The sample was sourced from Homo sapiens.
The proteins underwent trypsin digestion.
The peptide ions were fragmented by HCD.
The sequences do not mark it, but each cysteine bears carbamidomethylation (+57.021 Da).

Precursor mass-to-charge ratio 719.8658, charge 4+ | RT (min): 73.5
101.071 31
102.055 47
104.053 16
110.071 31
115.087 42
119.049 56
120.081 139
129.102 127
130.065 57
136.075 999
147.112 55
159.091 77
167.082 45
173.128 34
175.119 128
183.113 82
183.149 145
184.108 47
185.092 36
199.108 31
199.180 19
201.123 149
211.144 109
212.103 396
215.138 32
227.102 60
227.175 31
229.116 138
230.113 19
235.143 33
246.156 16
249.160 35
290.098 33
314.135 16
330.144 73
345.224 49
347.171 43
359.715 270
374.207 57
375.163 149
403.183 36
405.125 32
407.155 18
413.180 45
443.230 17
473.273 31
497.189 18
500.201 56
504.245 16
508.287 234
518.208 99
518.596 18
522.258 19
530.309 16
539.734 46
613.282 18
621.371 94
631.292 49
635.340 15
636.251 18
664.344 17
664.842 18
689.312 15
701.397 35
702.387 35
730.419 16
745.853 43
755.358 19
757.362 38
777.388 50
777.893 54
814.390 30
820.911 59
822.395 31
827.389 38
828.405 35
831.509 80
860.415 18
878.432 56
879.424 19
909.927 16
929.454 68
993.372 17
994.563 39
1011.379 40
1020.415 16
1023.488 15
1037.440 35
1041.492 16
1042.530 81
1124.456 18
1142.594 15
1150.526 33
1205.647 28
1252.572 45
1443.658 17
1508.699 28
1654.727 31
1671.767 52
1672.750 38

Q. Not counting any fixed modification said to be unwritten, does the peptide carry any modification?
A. None to report.

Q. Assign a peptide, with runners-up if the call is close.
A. LDSSDIYNELKETYPNYLPLYVAR
Probability: 99%
Close rivals: none

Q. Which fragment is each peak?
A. 102.06: immonium E; 136.08: immonium Y; 175.12: y1; 183.15: int LP-CO; 184.11: int PN-CO; 201.12: a2; 211.14: int LP; 212.10: int PN; 229.12: b2; 246.16: y2; 290.10: int DSS; 345.22: y3; 359.72: y6 2+; 374.21: int YLP; 375.16: int YPN; 403.18: b4; 405.13: int DSSD; 407.16: int YNE; 473.27: int PLYV; 500.20: b5-H2O; 508.29: y4; 518.21: b5; 522.26: int KETY; 613.28: b6-H2O; 621.37: y5; 631.29: b6; 701.40: y6-NH3; 745.85: b13-H2O 2+; 827.39: b14-H2O 2+; 831.51: y7; 994.56: y8; 1020.42: b9-NH3; 1037.44: b9; 1150.53: b10; 1508.70: b13; 1654.73: b14-NH3; 1671.77: b14

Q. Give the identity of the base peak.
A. The identity of the m/z 136.075 peak is immonium Y: the immonium ion of tyrosine.

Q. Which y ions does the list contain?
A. y1, y2, y3, y4, y5, y6, y7 and y8.